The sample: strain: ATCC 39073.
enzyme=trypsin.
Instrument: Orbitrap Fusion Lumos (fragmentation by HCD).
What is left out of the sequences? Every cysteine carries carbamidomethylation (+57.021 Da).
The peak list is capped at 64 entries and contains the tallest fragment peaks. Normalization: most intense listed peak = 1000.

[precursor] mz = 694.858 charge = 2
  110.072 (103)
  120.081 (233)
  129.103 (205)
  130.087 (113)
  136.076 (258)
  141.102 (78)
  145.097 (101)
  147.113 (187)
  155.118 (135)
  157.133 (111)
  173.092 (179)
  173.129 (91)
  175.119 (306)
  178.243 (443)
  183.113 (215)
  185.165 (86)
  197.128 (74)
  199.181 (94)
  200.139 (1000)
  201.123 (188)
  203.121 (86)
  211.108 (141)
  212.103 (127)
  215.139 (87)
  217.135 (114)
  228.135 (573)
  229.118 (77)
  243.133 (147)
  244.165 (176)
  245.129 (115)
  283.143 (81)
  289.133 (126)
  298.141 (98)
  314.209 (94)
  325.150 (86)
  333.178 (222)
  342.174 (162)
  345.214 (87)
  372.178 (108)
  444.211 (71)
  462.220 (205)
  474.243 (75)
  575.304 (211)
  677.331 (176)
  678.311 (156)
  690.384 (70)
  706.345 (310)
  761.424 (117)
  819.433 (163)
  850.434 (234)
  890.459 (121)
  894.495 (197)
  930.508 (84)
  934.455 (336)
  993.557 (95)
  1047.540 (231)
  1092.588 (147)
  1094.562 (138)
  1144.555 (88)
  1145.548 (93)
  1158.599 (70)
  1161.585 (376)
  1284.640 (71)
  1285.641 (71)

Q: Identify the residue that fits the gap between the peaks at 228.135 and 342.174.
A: The distance between the peaks is 114.039, which fits the residue mass of asparagine (N), 114.043.

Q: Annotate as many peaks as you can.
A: y1 = 147.113, y3 = 333.178, y4 = 462.220, y5 = 575.304, y6 = 706.345, y7 = 819.433, y8 = 934.455, y9 = 1047.540, y10 = 1161.585, b2 = 228.135, b3 = 342.174, y1-H2O = 129.103, y1-NH3 = 130.087, y4-H2O = 444.211, y10-NH3 = 1144.555, b2-NH3 = 211.108, b3-NH3 = 325.150, a2 = 200.139, int(LD-CO) = 201.123, int(LE-CO) = 215.139, int(LD) = 229.118, int(LE) = 243.133

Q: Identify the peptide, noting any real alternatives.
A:
1. NLNLDIMLEGEK 0.99

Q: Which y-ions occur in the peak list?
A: y1, y3, y4, y5, y6, y7, y8, y9 and y10.

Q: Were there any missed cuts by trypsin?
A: No.